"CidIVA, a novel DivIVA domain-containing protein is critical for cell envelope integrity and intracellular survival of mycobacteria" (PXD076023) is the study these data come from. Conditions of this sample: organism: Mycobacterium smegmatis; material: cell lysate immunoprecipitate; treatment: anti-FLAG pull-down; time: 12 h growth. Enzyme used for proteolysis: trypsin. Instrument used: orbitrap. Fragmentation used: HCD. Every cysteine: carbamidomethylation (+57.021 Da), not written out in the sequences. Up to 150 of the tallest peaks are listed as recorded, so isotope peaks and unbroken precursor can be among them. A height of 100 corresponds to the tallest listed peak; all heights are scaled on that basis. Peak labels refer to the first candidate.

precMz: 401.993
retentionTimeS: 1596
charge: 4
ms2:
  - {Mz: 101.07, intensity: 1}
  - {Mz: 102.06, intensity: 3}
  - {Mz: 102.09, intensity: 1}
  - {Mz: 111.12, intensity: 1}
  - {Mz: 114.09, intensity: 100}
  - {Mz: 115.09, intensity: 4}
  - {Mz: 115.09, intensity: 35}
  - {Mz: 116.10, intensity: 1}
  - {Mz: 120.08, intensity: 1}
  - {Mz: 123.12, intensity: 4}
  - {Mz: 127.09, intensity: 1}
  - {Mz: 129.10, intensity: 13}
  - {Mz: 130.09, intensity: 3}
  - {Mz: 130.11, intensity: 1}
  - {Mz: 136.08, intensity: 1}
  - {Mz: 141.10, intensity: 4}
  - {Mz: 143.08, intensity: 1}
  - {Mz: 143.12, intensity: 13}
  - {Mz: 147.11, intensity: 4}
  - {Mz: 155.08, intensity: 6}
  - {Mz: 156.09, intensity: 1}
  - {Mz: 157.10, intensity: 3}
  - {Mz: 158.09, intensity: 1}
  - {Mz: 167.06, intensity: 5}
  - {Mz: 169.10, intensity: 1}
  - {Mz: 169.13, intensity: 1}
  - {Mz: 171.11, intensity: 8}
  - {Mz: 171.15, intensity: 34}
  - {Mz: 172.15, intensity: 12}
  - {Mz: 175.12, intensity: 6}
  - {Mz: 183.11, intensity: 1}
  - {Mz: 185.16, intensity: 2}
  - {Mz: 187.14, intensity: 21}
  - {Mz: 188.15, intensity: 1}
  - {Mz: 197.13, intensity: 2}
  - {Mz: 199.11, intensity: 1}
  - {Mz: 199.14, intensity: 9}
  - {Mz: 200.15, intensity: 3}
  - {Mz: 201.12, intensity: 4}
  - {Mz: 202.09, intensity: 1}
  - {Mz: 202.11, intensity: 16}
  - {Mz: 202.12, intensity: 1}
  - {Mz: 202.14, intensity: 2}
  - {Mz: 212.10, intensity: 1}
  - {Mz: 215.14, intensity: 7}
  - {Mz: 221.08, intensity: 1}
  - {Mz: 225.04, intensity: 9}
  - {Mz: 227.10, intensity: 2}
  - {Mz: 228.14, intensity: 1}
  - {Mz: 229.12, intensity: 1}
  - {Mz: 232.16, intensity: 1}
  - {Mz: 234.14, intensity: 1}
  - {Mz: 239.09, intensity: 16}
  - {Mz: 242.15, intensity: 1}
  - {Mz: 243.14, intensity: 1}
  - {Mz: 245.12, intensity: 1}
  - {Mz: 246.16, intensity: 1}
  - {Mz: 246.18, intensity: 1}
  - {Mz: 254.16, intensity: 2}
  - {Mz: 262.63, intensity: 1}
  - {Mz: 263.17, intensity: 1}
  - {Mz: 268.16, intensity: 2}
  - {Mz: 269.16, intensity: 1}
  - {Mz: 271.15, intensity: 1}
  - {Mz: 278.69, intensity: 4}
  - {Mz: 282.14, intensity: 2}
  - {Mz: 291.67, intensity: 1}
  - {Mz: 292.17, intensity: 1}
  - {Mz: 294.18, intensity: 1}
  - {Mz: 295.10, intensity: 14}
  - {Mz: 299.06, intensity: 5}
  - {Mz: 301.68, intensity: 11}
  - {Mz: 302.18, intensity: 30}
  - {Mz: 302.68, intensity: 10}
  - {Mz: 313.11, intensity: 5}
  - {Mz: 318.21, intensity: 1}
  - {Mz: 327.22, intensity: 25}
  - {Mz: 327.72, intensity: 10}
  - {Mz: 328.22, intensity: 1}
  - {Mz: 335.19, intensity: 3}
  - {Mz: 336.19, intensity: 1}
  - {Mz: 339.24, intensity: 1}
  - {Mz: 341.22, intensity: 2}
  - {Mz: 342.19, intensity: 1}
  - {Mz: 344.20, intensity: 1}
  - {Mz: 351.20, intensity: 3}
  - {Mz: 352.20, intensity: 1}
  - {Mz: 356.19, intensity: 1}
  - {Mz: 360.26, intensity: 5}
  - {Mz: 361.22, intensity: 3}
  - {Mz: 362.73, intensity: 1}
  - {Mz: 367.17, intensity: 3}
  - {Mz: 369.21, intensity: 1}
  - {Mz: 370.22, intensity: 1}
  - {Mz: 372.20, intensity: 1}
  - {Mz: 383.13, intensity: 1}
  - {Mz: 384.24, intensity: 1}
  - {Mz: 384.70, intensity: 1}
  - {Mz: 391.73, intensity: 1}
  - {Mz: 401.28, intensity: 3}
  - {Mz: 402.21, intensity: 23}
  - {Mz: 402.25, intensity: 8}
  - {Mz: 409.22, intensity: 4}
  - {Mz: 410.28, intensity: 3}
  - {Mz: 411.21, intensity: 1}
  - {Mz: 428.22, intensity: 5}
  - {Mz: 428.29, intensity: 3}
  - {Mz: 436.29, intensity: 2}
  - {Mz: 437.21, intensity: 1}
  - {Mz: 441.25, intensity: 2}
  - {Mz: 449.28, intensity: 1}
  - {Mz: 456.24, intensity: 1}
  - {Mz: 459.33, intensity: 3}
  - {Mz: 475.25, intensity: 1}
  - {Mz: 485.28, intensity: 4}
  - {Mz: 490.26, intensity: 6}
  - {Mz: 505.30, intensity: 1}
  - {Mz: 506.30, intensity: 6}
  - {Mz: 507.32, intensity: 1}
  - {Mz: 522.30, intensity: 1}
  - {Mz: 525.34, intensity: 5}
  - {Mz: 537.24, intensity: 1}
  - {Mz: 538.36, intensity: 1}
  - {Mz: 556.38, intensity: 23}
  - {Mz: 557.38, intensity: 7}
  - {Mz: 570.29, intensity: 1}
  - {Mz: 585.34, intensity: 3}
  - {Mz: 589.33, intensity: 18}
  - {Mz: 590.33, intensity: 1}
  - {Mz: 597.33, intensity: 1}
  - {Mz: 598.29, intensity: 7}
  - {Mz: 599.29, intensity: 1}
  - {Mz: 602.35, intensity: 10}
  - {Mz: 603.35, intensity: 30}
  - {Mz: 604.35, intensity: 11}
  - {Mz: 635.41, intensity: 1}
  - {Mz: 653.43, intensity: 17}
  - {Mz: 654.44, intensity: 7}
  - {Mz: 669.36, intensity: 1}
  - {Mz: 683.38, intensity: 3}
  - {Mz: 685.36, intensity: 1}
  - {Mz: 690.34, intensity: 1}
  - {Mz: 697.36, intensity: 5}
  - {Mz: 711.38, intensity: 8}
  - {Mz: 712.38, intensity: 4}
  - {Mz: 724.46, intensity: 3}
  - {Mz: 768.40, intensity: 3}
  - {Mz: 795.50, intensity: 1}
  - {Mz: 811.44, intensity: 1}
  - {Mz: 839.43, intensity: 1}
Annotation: 147.11 (y1 +K), 360.26 (y3 +K(me)A), 459.33 (y4 +V), 556.38 (y5 +P), 278.69 (y5++), 653.43 (y6 +P), 327.22 (y6++), 724.46 (y7 +A), 362.73 (y7++), 795.50 (y8 +A), 228.14 (b2 +LN), 384.24 (b3 +R), 485.28 (b4 +T), 243.14 (b4++), 291.67 (b5++ +P), 711.38 (b6 +E), 356.19 (b6++), 129.10 (y1-H2O), 130.09 (y1-NH3), 201.12 (y2-NH3), 683.38 (a6), 102.06 (imm. E), 130.11 (y1-H2O isotope), 202.12 (y2-NH3 isotope), 327.72 (y6++ isotope), 328.22 (y6++ 2nd isotope), 557.38 (y5 isotope), 654.44 (y6 isotope), 712.38 (b6 isotope)
Top hit: LNRTPEVAAPPVK(me)AK
ID confidence: probable, 85%
Close rivals: none in contention
Modified residues: methylation on K13
Formula: C72H125N21O20
Matched intensity: 20%
Backbone bonds with an ion: 12 of 14
Observed mass: 1603.943 Da